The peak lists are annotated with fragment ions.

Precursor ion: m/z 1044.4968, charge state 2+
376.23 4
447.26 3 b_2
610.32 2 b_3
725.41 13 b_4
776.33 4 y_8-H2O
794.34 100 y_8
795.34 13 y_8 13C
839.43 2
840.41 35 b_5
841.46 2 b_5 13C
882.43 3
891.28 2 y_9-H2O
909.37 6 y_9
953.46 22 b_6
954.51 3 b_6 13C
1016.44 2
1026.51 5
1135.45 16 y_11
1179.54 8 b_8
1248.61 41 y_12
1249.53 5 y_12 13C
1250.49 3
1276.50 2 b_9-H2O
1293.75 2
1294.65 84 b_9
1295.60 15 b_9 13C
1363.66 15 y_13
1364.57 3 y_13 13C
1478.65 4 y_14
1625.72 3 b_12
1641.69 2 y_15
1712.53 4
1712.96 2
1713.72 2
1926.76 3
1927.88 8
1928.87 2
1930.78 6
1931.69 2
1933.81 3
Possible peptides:
1. (+304.21)-AAYDDLPEDPYASGSGR: 99%
Mods: a TMTpro tag on the N-terminus; Calculated monoisotopic mass: 2086.9768 Da; Explained intensity: 89%; Backbone bonds with an ion: 8 of 16; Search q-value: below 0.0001; Source protein: 2OG-Fe dioxygenase family protein (KY5_4561, A0A291QD02); Position in protein: 36-52; Protein's organism: Streptomyces formicae

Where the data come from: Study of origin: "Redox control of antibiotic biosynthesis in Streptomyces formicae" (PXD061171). The sample material stems from Streptomyces formicae. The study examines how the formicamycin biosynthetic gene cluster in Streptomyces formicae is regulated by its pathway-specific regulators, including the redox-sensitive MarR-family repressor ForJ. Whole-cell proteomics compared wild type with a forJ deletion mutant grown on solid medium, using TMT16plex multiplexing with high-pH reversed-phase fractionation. Sample conditions: material: whole-cell biomass; medium: SFM agar; time: 5 days growth. Proteolysis was carried out with trypsin. Instrument: Orbitrap Eclipse, CID. The fragment scans are low resolution (about ±0.5 m/z).